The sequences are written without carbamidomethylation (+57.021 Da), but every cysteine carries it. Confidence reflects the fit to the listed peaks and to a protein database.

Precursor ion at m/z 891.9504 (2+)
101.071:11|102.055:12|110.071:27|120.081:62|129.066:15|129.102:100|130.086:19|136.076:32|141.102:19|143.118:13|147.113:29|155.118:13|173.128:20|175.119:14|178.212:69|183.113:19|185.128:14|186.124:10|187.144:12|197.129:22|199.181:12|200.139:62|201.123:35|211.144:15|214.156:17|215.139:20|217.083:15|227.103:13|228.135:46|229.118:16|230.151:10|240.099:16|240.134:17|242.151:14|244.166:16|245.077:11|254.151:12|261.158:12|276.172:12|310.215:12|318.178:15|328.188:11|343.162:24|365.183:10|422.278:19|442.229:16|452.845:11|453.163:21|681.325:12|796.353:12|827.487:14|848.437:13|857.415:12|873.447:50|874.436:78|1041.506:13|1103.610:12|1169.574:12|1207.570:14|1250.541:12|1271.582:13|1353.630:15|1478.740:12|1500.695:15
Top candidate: unknown
Measured neutral mass: 1781.886 Da

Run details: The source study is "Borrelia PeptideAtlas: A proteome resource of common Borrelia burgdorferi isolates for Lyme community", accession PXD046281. Organism of origin: Borreliella burgdorferi. The sample: run type: fraction series; strain: B31-5A4; extract: total proteome, high pH reversed-phase fractionation; fraction: fraction 3.